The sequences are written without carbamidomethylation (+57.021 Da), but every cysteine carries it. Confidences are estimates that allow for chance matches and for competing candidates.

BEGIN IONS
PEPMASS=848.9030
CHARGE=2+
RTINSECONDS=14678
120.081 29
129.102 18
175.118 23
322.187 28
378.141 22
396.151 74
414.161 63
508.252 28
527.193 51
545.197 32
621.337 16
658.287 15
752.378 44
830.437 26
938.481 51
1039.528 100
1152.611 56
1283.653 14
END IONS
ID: [-17.0265]-QNSTMITSVMLGEFR
Posterior probability: 0.50
Other contenders: [-17.0265]-QNSTMLTSVMLGEFR (prob. 0.50)
The sequence fits with Ile and with Leu.
Matched peaks, taking the likeliest candidate:
y1	175.118
y2	322.187
y4	508.252
y5	621.337
y6	752.378
y8	938.481
y9	1039.528
y10	1152.611
y11	1283.653
b4	414.161
b5	545.197
b6	658.287
b4-H2O	396.151
b5-H2O	527.193
Imm-F	120.081

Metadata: Organism(s): Pseudomonas putida KT2440. The sample: strain: PaW85 (KT2440 isogenic); material: whole cells; genotype: truA deletion; medium: M9 glucose + casamino acids; time: mid-log phase. Peptides were produced with trypsin as the protease. MS used: LTQ Orbitrap XL.